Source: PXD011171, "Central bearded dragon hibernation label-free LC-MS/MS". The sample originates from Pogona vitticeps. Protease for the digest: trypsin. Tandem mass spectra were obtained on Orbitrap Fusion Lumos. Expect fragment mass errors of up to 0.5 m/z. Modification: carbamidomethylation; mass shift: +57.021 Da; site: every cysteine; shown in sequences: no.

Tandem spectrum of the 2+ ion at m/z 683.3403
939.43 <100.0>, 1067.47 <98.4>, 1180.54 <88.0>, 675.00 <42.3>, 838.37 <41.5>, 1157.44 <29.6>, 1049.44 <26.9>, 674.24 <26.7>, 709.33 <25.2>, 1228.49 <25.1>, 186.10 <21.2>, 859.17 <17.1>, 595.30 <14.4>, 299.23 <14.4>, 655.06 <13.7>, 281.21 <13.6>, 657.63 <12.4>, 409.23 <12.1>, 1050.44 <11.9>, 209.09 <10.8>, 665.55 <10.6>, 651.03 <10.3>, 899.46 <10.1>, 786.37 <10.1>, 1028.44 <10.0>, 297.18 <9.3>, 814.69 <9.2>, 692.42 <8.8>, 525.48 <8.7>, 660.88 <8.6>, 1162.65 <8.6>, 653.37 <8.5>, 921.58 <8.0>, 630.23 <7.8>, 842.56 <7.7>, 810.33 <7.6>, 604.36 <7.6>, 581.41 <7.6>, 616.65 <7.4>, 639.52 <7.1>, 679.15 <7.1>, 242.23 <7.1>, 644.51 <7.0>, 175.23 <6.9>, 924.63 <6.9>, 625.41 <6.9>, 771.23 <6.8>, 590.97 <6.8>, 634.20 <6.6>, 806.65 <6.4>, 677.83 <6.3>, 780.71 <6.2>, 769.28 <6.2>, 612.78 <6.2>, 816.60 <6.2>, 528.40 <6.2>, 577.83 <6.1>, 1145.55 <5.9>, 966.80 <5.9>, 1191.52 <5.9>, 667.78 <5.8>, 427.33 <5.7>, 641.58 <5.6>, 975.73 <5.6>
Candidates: {"GKLQTENGEYAR": 0.99}
Modifications: none
Calculated mass: 1364.6684 Da
Matched intensity: 57%
Backbone bonds with an ion: 8 of 11
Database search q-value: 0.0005
Neutral mass: 1364.666 Da
Fragment annotation: 175.23 (y1), 186.10 (b2), 281.21 (b3-H2O), 299.23 (b3), 409.23 (y3 or b4-H2O), 427.33 (b4), 525.48 (y9-H2O 2+), 528.40 (b5), 590.97 (y10 2+), 595.30 (y5), 655.06 (y11 2+), 674.24 (prec-H2O 2+), 709.33 (y6), 810.33 (b8-H2O), 838.37 (y7), 939.43 (y8), 1049.44 (y9-H2O), 1067.47 (y9), 1162.65 (y10-H2O), 1180.54 (y10), 1191.52 (b11)